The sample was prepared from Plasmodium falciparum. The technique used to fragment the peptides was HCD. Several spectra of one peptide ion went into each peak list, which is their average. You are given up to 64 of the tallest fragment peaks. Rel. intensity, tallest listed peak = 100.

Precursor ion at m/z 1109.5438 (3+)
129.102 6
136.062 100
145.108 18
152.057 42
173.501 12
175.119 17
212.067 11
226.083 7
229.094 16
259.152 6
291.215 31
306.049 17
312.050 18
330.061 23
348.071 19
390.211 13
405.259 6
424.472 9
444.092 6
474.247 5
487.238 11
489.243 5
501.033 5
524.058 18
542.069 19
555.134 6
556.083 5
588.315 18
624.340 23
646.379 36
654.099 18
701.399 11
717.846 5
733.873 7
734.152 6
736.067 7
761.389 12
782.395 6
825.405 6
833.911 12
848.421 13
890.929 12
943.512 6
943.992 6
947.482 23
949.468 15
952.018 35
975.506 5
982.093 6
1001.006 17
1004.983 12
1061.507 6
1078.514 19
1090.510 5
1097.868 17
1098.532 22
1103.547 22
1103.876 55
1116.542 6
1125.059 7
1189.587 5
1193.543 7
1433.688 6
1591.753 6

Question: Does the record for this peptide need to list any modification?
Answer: Yes, this peptide has an iTRAQ 4-plex tag on the N-terminus, an iTRAQ 4-plex tag on K1 and an iTRAQ 4-plex tag on K15.

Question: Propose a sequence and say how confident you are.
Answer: [iTRAQ4plex]-K[iTRAQ4plex]NDTNNQTNDLNSNK[iTRAQ4plex]DETSGSQVTNR - fairly high, 95%

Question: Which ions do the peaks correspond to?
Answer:
145.11  cleaved tag
175.12  y1
390.21  y3
588.32  int. NSNK[iTRAQ4plex]
646.38  b3
761.39  y7
825.41  y14-NH3++
833.91  y14++
848.42  y8
890.93  y15++
947.48  y16++
949.47  y9
975.51  b6
1004.98  y17++
1078.51  y10
1103.88  precursor-NH3+++
1116.54  b16-NH3++
1125.06  b16++
1189.59  b17++
1193.54  y11
1433.69  b10

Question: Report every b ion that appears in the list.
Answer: b3, b6, b10, b16 and b17.

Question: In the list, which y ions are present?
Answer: y1, y3, y7, y8, y9, y10, y11, y14, y15, y16 and y17.